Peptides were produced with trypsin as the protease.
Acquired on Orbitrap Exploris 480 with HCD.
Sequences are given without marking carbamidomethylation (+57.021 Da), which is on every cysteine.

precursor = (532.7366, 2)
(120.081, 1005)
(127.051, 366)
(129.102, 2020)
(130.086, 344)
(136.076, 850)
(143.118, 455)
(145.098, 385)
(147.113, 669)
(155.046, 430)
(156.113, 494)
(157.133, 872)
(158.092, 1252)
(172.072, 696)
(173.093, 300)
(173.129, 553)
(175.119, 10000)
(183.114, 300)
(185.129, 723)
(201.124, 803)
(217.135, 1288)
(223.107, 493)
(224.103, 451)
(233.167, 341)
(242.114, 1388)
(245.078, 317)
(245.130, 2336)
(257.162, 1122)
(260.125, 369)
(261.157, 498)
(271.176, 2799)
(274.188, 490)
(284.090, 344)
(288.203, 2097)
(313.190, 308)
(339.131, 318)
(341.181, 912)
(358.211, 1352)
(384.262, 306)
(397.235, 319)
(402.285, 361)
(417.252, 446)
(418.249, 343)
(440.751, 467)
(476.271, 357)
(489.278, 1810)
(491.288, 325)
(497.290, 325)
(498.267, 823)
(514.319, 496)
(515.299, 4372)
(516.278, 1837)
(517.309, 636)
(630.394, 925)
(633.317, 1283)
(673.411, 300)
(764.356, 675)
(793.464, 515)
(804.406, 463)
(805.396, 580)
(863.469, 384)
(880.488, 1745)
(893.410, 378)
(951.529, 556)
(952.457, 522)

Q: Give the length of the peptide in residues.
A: 9 residues.

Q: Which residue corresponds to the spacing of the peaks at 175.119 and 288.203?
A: The residue mass of leucine or isoleucine (L/I) is 113.084, which matches the gap of 113.084.

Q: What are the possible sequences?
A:
#1 GNEMTDELR - 99%

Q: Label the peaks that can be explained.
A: b2-NH3+ (155.046), y1-NH3+ (158.092), b2+ (172.072), y1+ (175.119), y2-NH3+ (271.176), b3-NH3+ (284.090), y2+ (288.203), y3+ (417.252), y5+ (633.317), y6+ (764.356), y7+ (893.410)
Apparently also in the isolation window: LASYLDKVR [z=2] - b2+ (185.129), y2+ (274.188), y3+ (402.285), y4+ (517.309), y5+ (630.394), y7+ (880.488), y8+ (951.529)